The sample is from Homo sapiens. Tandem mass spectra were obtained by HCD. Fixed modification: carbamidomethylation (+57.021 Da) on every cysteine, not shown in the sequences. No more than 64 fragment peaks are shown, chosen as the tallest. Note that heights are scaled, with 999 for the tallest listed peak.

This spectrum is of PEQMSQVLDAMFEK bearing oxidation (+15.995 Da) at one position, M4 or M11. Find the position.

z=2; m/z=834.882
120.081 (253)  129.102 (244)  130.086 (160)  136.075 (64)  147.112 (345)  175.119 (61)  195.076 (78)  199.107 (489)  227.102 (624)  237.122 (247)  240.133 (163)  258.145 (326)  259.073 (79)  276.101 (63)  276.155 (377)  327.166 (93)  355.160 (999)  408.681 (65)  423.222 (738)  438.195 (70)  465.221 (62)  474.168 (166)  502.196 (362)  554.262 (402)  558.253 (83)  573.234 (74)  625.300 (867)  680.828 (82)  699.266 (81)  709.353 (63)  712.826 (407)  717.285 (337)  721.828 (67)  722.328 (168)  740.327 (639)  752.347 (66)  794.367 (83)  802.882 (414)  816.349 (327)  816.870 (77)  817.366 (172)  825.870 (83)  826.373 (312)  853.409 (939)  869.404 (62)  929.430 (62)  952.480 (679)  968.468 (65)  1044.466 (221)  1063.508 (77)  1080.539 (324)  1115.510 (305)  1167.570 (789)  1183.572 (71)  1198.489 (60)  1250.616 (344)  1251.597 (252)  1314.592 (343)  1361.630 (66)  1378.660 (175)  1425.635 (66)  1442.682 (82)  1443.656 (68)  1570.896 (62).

y(5) at 625.300, y(7) at 853.409 and y(10) at 1167.570 can be explained by M4 but not by M11. Position of the modification: M4. Written out: PEQM(+15.99)SQVLDAMFEK.

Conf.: 99%
Ion assignments:
147.11	y(1)
276.16	y(2)
423.22	y(3)
554.26	y(4)
625.30	y(5)
740.33	y(6)
853.41	y(7)
952.48	y(8)
1080.54	y(9)
1167.57	y(10)
1314.59	y(11)
721.83	y(12)++
227.10	b(2)
355.16	b(3)
502.20	b(4)
717.29	b(6)
816.35	b(7)
929.43	b(8)
1044.47	b(9)
1115.51	b(10)
129.10	y(1)-H2O
130.09	y(1)-NH3
258.15	y(2)-H2O
1063.51	y(9)-NH3
1378.66	y(12)-CH4SO
1425.64	y(12)-NH3
712.83	y(12)-H2O++
438.20	b(4)-CH4SO
199.11	a(2)
327.17	a(3)
802.88	precursor-CH4SO++
825.87	precursor-H2O++
826.37	precursor-NH3++
276.10	int QM(+15.99)
120.08	imm(F)